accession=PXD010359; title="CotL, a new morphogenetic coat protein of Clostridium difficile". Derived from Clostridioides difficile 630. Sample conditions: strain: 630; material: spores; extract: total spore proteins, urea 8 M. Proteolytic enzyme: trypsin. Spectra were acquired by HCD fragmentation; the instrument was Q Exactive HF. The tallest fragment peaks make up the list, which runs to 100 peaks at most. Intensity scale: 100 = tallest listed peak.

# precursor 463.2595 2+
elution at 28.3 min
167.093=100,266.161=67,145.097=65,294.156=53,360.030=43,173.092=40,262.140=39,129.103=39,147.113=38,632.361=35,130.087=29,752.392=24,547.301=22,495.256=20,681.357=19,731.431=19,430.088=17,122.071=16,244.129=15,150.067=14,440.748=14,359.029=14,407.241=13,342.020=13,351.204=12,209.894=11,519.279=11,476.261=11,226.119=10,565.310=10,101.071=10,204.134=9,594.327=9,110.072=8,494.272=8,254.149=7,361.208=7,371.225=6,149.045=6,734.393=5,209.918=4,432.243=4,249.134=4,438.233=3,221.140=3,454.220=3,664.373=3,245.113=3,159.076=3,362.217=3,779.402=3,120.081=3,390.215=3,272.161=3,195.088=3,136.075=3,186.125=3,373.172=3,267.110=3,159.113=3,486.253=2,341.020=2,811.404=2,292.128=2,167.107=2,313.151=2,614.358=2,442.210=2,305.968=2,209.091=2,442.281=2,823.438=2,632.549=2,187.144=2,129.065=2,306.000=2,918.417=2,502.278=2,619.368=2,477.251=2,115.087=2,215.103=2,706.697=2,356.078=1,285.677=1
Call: (cam)-HVLSAVDK (confidence 0.45); else H(cam)VLSAVDK (confidence 0.40)
The site of the modification is ambiguous.
Species: Clostridioides difficile
Identified fragments (top candidate):
167.093	a1
266.161	a2
294.156	b2
262.140	y2
129.103	y1-H2O
147.113	y1
632.361	y6
130.087	y1-NH3
547.301	b5-H2O
731.431	y7
244.129	y2-H2O
407.241	b3
519.279	y5
476.261	b4-H2O
565.310	b5
110.072	immonium H
494.272	b4
254.149	internal-LSA-H2O
361.208	y3
432.243	y4
664.373	b6
245.113	y2-NH3
159.076	internal-SA
779.402	b7
272.161	internal-LSA
195.088	b1
373.172	internal-SAVD
614.358	y6-H2O
215.103	internal-VD